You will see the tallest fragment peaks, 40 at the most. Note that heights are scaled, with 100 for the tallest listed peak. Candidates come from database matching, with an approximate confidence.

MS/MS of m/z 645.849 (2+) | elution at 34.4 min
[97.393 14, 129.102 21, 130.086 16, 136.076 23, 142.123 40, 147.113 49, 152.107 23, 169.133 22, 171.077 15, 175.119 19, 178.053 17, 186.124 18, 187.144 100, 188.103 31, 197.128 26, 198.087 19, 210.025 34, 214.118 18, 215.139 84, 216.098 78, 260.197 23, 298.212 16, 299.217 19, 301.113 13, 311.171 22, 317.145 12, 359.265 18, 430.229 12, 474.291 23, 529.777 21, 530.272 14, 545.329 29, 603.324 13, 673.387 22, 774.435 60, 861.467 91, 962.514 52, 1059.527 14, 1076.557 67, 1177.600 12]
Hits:
- LTNTSTQADVLK (99%)
Monoisotopic mass: 1289.6827 Da | Intensity explained: 75% | Bonds covered: 11 of 11 | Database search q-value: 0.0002 | Source protein: C-1-tetrahydrofolate synthase, cytoplasmic (PLOB_00007383, A0ABN8QP83) | Location: 72-83 | Protein's organism: Porites lobata | Neutral mass: 1289.683 Da
Fragment annotation: y1-H2O = 129.102 | y1-NH3 = 130.086 | y1 = 147.113 | a2 = 187.144 | int TN-CO = 188.103 | b2-H2O = 197.128 | int TN-H2O = 198.087 | b2 = 215.139 | int TN = 216.098 | y2 = 260.197 | b3-H2O = 311.171 | int TNT = 317.145 | y3 = 359.265 | b4 = 430.229 | y4 = 474.291 | y10-H2O^2+ = 529.777 | y10-NH3^2+ = 530.272 | y5 = 545.329 | y6 = 673.387 | y7 = 774.435 | y8 = 861.467 | y9 = 962.514 | y10-NH3 = 1059.527 | y10 = 1076.557 | y11 = 1177.600

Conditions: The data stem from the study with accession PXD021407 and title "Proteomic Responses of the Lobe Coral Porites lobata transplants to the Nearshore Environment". The material is from Porites lobata. Sample details: material: coral fragment; extract: host S9 post-mitochondrial protein fraction, tryptic digest. Proteins were cut into peptides with trypsin. Fragmentation by HCD; spectra measured on Q Exactive.